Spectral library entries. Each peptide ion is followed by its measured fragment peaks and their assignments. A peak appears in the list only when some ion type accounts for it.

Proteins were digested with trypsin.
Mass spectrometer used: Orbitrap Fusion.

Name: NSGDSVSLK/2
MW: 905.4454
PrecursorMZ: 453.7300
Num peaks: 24
129.102 35 y1-H2O
130.086 18 y1-NH3
145.061 7 int(SG)
147.113 43 y1
159.113 4 int(SV-CO)
174.087 69 a2
184.072 5 b2-H2O
185.055 5 b2-NH3
187.108 7 int(SV)
202.082 38 b2
242.077 9 b3-NH3
260.088 7 int(SGD)
260.197 18 y2
347.229 71 y3
357.105 9 b4-NH3
444.727 21 precursor-H2O²⁺
445.220 27 precursor-NH3²⁺
446.297 22 y4
533.330 55 y5
648.355 35 y6
687.365 8 y7-H2O
705.377 100 y7
774.396 6 y8-H2O
792.408 45 y8
Assignment confidence: 0.99

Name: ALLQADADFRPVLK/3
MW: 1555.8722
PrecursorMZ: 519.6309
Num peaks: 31
147.112 19 y1
157.133 84 a2
159.076 3 int(AD-CO)
172.108 4 int(QA-CO)
185.128 47 b2
187.071 4 int(AD)
199.180 8 int(LL-CO)
200.103 4 int(QA)
227.176 3 int(LL)
242.149 34 int(LQ)
260.196 9 y2
298.212 8 b3
313.187 6 int(LQA)
380.247 46 y6²⁺
456.318 7 y4
458.256 6 y12³⁺
473.278 17 y8²⁺
500.295 5 int(FRPV)
530.791 14 y9²⁺
566.310 85 y10²⁺
612.418 4 y5
621.333 41 y11-H2O²⁺
621.827 85 y11-NH3²⁺
630.338 64 y11²⁺
686.880 100 y12²⁺
743.419 4 y13²⁺
759.482 32 y6
874.510 12 y7
945.546 16 y8
1060.570 21 y9
1131.604 38 y10
Assignment confidence: 0.99

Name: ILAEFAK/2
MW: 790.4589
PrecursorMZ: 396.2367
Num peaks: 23
86.096 100 immonium L/I
102.055 5 immonium E
120.081 24 immonium F
129.102 20 y1-H2O
130.086 9 y1-NH3
147.113 12 y1
157.134 2 int(LA-CO)
173.092 5 int(AE-CO)
185.128 5 int(LA)
199.180 56 a2
200.140 4 y2-H2O
201.087 8 int(AE)
218.149 15 y2
227.175 11 b2
314.172 6 int(LAE)
348.155 16 int(AEF)
365.218 24 y3
419.191 6 int(AEFA)
461.238 2 int(LAEF)
476.250 3 y4-H2O
494.260 7 y4
565.297 66 y5
678.381 33 y6
Assignment confidence: 0.99

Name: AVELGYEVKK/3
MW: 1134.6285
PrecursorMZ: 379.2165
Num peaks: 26
129.102 50 y1-H2O
130.086 14 y1-NH3
136.075 94 immonium Y
143.118 100 a2
147.113 21 y1
171.113 25 b2
193.097 26 int(GY-CO)
201.123 11 int(VE-CO)
221.092 14 int(GY)
228.171 10 int(VK)
229.118 9 int(VE)
257.197 5 y2-H2O
275.208 23 y2
293.114 5 int(YE)
333.695 6 y5²⁺
350.135 21 int(GYE)
362.206 16 y6²⁺
374.276 16 y3
418.748 9 y7²⁺
449.205 6 int(GYEV)
474.264 32 y8-H2O²⁺
485.308 11 y4-H2O
503.319 23 y4
666.382 9 y5
723.403 63 y6
836.484 10 y7
Assignment confidence: 0.99

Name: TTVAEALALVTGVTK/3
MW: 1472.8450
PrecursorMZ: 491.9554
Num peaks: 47
129.102 5 y1-H2O
130.085 11 y1-NH3
147.112 7 y1
157.097 6 int(GV)
157.133 13 int(AL-CO)
171.112 5 int(VA)
173.127 3 int(TV-CO)
175.107 12 a2
185.091 6 b2-H2O
185.127 9 int(AL)
185.164 12 int(LV-CO)
201.086 5 int(AE)
201.122 5 int(TV)
203.102 12 b2
213.160 6 int(LV)
230.148 6 y2-H2O
240.135 5 int(VTG-H2O)
248.159 27 y2
258.144 5 int(VTG)
272.122 10 int(AEA)
284.160 11 b3-H2O
300.154 6 int(VAE)
329.217 6 y3-H2O
347.228 4 y3
355.198 4 b4-H2O
357.213 4 int(VTGV)
359.189 5 int(TGVT)
371.190 5 int(VAEA)
373.212 3 b4
404.249 27 y4
487.285 4 y5-H2O
502.248 7 b5
505.297 87 y5
545.289 3 a6
555.278 21 b6-H2O
573.288 20 b6
586.354 7 y6-H2O
604.365 100 y6
658.374 3 a7
668.363 14 b7-H2O
686.371 16 b7
717.450 54 y7
739.396 19 b8-H2O
757.407 13 b8
788.487 45 y8
901.571 4 y9
972.616 3 y10
Assignment confidence: 0.99

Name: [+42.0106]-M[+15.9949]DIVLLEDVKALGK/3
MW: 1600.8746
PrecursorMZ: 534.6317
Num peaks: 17
147.112 28 y1
187.106 14 y2-NH3
204.133 34 y2
242.150 16 int(ALG)
308.212 89 y6²⁺
317.217 20 y3
365.730 15 y7²⁺
388.254 57 y4
430.242 12 y8²⁺
486.790 29 y9²⁺
516.350 55 y5
543.331 37 y10²⁺
592.865 100 y11²⁺
615.422 14 y6
730.445 56 y7
859.487 61 y8
972.571 43 y9
Assignment confidence: 0.99